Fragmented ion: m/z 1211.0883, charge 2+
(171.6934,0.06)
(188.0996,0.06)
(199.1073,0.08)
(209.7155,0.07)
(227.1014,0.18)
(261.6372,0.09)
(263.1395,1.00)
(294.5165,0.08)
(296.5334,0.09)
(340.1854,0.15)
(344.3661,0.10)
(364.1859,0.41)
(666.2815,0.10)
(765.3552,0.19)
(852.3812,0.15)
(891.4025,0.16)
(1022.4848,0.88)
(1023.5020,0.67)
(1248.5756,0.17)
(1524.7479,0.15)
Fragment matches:
- 263.1395: y2
- 364.1859: y3
- 666.2815: b7
- 765.3552: b8
- 852.3812: b9
- 1022.4848: b11
- 1248.5756: b13
- 1524.7479: b15
- 891.4025: b10-H2O
- 199.1073: int(TP)
- 227.1014: int(PE)
- 340.1854: int(LPE)
Top candidate: AVGHDGEVSGLPEIYSWFITPF (prob. 90%)
Mods: none | Bond coverage: 8 of 21 | Source protein: 30K protein 7 (693043, H9B440) | Measured neutral mass: 2420.162 Da | Residues the ladder does not order: A1-E7, G10-L11, P12-E13, I14-Y15, S16-I19, P21-F22

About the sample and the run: The origin of the sample is Bombyx mori. Experimental condition: material: ancient cocoon; setting: archaeological, Bronze Age (about 2000 BCE). Protein cleavage by trypsin. Spectra from Q Exactive, fragmentation method HCD.